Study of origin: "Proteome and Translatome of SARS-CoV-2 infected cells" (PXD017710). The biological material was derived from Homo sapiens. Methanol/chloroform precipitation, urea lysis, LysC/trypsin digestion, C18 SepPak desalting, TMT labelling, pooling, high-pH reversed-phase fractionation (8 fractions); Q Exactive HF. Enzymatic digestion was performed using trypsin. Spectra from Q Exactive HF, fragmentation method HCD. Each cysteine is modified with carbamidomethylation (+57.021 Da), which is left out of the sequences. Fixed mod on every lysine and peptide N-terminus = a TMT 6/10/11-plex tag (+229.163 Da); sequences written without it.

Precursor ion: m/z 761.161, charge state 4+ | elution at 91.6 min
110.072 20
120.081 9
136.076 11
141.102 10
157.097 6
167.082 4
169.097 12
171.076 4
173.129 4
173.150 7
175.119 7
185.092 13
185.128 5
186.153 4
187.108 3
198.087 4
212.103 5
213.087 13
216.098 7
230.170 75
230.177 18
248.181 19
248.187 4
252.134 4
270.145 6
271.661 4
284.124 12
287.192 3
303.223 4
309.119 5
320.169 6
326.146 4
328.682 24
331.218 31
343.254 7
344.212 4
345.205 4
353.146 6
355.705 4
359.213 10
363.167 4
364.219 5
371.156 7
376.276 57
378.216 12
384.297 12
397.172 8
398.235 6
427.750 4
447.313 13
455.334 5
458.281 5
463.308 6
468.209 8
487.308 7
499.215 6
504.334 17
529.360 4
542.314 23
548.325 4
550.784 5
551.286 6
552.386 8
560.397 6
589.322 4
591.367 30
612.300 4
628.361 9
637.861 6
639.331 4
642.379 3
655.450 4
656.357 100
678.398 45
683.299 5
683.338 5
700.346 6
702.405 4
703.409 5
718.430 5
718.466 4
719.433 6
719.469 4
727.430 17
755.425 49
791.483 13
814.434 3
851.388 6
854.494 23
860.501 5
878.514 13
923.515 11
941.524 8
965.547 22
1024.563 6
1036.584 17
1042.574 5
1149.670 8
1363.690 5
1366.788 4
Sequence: TPNNVVSTPAPSPDASQLASSLSSQK, probability 0.99
Modified residues: only the fixed ones | Elemental formula: C124[13C]8H219N33[15N]2O46 | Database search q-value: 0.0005 | Protein: LIM domain only protein 7 (LMO7, Q8WWI1) | Species: Homo sapiens | Order taken from the database: P2-N3, P9-Q17
Fragment matches:
141.102	int(PA-CO)
157.097	int(PS-CO)
167.082	int(PS-H2O)
169.097	int(PA)
185.092	int(PS)
185.128	int(LA)
187.108	int(VS)
198.087	int(SQ-H2O)
212.103	int(PN)
213.087	int(PD)
216.098	int(SQ)
230.170	whole tag
252.134	int(TPA-H2O)
270.145	int(TPA)
284.124	int(PDA)
303.223	a1+
326.146	int(PNN)
331.218	b1+
371.156	int(SPDA)
376.276	y1+
397.172	int(PSPD)
468.209	int(PSPDA)
487.308	y2-NH3+
499.215	int(PDASQ)
504.334	y2+
542.314	b3+
591.367	y3+
612.300	int(PDASQL)
628.361	a4+
639.331	b4-NH3+
656.357	b4+
678.398	y4+
727.430	a5+
755.425	b5+
791.483	y5+
854.494	b6+
860.501	y6-H2O+
878.514	y6+
923.515	b7-H2O+
941.524	b7+
965.547	y7+
1024.563	b8-H2O+
1036.584	y8+
1042.574	b8+
1149.670	y9+